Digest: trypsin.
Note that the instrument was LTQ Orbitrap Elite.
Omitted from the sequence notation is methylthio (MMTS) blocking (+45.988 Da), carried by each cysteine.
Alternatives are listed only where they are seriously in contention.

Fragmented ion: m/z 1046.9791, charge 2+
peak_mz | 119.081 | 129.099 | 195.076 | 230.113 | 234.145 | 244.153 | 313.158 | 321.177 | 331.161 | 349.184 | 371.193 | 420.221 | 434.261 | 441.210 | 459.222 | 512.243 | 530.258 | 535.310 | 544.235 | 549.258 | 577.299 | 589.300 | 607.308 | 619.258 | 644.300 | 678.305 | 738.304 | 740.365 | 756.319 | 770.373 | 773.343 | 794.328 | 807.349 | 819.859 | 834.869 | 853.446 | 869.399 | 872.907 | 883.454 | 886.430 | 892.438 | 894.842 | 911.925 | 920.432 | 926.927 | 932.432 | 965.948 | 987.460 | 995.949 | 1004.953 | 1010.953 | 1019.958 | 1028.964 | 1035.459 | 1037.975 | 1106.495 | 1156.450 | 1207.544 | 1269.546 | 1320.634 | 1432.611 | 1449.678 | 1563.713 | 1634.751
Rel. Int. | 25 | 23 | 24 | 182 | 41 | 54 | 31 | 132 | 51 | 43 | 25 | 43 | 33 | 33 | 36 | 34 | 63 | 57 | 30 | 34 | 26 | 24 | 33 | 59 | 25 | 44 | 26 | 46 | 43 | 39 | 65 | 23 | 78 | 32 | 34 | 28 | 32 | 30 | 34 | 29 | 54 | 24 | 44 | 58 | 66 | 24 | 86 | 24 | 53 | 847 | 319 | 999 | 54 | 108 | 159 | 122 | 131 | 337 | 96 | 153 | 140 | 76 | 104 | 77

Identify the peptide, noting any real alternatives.
TQTQANEITADIEEEASSR [0.90]

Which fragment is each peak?
b2 230.113 | b3 331.161 | y3 349.184 | y4 420.221 | b4-H2O 441.210 | b4 459.222 | b5-H2O 512.243 | b5 530.258 | y5 549.258 | b6 644.300 | y6 678.305 | b7-NH3 756.319 | b7 773.343 | y7 807.349 | b8-NH3 869.399 | y16-H2O^2 872.907 | b8 886.430 | y8 920.432 | y17^2 932.432 | y9 1035.459 | parent-H2O^2 1037.975 | y10 1106.495 | y11 1207.544 | y12 1320.634 | y13 1449.678 | y14 1563.713 | y15 1634.751